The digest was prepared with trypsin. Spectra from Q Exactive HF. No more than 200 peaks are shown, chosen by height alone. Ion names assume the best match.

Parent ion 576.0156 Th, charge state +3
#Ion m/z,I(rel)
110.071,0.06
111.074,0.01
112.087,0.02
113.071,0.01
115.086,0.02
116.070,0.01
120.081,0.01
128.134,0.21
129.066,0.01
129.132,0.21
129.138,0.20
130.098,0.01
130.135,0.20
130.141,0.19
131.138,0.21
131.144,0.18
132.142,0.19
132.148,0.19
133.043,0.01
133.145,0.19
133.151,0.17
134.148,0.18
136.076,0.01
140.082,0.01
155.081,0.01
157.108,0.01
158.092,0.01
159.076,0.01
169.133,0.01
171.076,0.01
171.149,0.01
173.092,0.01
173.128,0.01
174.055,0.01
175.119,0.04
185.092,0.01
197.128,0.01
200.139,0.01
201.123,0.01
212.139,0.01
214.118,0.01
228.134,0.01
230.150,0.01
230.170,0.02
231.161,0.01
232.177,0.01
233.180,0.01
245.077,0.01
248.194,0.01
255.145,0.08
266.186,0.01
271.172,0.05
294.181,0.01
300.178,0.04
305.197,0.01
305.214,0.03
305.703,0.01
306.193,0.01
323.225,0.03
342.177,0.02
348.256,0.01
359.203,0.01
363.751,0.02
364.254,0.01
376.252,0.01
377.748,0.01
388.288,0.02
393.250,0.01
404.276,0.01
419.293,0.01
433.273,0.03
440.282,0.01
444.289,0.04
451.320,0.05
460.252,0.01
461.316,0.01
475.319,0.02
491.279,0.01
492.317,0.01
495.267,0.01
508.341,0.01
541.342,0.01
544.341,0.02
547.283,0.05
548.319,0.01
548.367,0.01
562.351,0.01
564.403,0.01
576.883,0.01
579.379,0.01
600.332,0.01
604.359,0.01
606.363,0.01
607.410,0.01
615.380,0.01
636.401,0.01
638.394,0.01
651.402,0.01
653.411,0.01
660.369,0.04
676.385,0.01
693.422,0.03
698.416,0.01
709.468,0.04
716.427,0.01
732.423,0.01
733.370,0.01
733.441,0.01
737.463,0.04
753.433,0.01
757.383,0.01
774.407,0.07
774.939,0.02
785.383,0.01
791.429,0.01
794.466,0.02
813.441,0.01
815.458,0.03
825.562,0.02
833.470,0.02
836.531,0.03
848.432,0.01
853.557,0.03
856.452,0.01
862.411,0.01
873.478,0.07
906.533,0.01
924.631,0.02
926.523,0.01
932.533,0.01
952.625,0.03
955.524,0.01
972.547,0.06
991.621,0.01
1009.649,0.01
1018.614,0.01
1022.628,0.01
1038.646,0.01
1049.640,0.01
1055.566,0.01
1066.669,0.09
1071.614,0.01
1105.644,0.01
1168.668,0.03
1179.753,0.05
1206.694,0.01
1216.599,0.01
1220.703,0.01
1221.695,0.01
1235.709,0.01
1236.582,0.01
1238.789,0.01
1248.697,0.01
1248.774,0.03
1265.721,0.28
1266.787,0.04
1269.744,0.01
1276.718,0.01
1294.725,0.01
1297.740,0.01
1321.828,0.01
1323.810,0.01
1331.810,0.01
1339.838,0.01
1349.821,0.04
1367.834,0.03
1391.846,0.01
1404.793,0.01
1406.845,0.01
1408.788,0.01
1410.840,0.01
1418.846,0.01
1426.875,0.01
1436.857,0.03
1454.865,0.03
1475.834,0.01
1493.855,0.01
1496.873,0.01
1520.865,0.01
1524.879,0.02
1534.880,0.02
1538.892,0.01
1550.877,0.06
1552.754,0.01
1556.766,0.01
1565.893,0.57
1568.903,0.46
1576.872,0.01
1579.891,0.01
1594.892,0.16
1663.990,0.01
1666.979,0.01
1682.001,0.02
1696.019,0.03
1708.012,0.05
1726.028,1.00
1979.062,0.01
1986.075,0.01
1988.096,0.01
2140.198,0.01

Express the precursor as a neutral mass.
1725.025 Da, obtained as 3 × (m/z − 1.00728).

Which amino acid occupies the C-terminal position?
Arginine (R)

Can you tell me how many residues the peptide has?
Length: 13 residues.

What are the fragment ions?
ion	m/z
imm. R-17	112.09
reporter	128.13
reporter	129.13
reporter	129.14
reporter	130.14
reporter	130.14
reporter	131.14
reporter	131.14
reporter	132.14
reporter	132.15
reporter	133.15
reporter	133.15
reporter	134.15
y1-18	157.11
y1-17	158.09
y1	175.12
b1^2	231.16
y2-17	255.15
b2-17^2	271.17
int. PPV	294.18
intact tag	305.21
y3-17	342.18
y3	359.20
b4^2	377.75
int. PPVV	393.25
y4	460.25
b1	461.32
int. PPVVV	492.32
b2-17	541.34
y5	547.28
int. PPVVVN	606.36
b3-17	638.39
y6	660.37
b4-17	737.46
y7-17	757.38
y7	774.41
a5	825.56
b5-17	836.53
b5	853.56
y8-17	856.45
y8	873.48
a6	924.63
b6	952.63
y9-17	955.52
y9	972.55
b7-17	1049.64
b7	1066.67
y10	1071.61
y11	1168.67
b8	1179.75
a9	1238.79
y12-17	1248.70
b9-18	1248.77
y12	1265.72
b9	1266.79
a10	1339.84
b10-18	1349.82
b10	1367.83
a11	1426.88
b11-18	1436.86
b11	1454.87
b12-17	1534.88
precursor	1726.03

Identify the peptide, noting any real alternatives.
* [TMTpro]-RPPVVVNLSTSPR (confidence 0.99)

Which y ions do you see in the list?
y1, y3, y4, y5, y6, y7, y8, y9, y10, y11 and y12.

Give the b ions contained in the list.
b1, b4, b5, b6, b7, b8, b9, b10 and b11.